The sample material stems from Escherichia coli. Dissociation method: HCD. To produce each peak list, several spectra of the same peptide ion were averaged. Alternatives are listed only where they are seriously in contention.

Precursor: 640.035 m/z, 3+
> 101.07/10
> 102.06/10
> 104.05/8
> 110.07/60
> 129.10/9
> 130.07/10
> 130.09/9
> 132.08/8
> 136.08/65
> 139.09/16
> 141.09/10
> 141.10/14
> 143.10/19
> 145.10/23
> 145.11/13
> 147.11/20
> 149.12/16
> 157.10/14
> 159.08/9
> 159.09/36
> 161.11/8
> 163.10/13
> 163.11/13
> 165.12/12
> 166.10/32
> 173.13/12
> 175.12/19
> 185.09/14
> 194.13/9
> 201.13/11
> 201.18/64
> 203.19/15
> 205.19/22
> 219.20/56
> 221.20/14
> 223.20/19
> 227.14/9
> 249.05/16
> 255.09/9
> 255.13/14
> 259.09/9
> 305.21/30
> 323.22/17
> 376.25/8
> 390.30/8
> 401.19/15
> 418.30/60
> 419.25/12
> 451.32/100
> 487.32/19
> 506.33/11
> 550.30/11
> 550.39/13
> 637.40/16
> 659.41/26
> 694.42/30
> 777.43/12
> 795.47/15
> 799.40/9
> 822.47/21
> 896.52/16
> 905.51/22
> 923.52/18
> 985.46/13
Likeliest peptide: [+304.2054]-LSPGYTVTTGWK[+304.2054] (0.99)
PTMs: an iTRAQ 8-plex tag on the N-terminus and an iTRAQ 8-plex tag on K12; Explained intensity: 38%; Bond coverage: 9 of 11
Ions assigned:
> 101.07/10 ?
> 102.06/10 ?
> 104.05/8 ?
> 110.07/60 ?
> 129.10/9 ?
> 130.07/10 ?
> 130.09/9 ?
> 132.08/8 ?
> 136.08/65 imm Y
> 139.09/16 ?
> 141.09/10 ?
> 141.10/14 ?
> 143.10/19 ?
> 145.10/23 ?
> 145.11/13 ?
> 147.11/20 ?
> 149.12/16 ?
> 157.10/14 ?
> 159.08/9 ?
> 159.09/36 imm W
> 161.11/8 ?
> 163.10/13 ?
> 163.11/13 ?
> 165.12/12 ?
> 166.10/32 ?
> 173.13/12 ?
> 175.12/19 ?
> 185.09/14 ?
> 194.13/9 ?
> 201.13/11 ?
> 201.18/64 ?
> 203.19/15 ?
> 205.19/22 ?
> 219.20/56 ?
> 221.20/14 ?
> 223.20/19 ?
> 227.14/9 ?
> 249.05/16 ?
> 255.09/9 ?
> 255.13/14 ?
> 259.09/9 ?
> 305.21/30 cleaved tag
> 323.22/17 ?
> 376.25/8 ?
> 390.30/8 a1
> 401.19/15 ?
> 418.30/60 b1
> 419.25/12 ?
> 451.32/100 y1
> 487.32/19 b2-H2O
> 506.33/11 ?
> 550.30/11 ?
> 550.39/13 ?
> 637.40/16 y2
> 659.41/26 b4
> 694.42/30 y3
> 777.43/12 ?
> 795.47/15 y4
> 799.40/9 ?
> 822.47/21 b5
> 896.52/16 y5
> 905.51/22 b6-H2O
> 923.52/18 b6
> 985.46/13 ?